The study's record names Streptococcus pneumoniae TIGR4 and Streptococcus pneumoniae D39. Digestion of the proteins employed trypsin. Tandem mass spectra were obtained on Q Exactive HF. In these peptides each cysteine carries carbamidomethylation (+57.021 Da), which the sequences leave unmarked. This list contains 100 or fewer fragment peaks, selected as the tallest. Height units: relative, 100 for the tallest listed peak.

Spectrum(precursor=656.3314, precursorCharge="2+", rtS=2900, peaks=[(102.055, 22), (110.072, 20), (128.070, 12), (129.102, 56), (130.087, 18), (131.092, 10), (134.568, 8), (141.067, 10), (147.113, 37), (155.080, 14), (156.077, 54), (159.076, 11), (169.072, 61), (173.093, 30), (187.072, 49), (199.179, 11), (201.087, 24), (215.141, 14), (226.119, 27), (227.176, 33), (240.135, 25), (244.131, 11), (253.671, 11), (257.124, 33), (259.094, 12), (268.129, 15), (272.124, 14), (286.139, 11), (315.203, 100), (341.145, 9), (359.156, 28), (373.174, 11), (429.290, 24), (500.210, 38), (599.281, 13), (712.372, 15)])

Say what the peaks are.
immonium E 102.06; immonium H 110.07; y1+ 156.08; b2-H2O+ 226.12; b2+ 244.13; y2+ 257.12; b3-H2O+ 341.15; b3+ 359.16; y5+ 500.21; y6+ 599.28; y7+ 712.37

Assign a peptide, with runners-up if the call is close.
DKDLQLVGGETH
Estimated probability: 0.98

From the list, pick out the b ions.
b2 and b3.

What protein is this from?
Pyrrolidone-carboxylate peptidase (pcp, Q04L55, Streptococcus pneumoniae), residues 203 to 214.

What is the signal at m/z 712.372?
Ion: y7+. m/z: 712.372. Corresponds to the last 7 residues (LVGGETH), charge 1+.

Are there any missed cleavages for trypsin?
Cleavage was missed after K2, for a total of 1.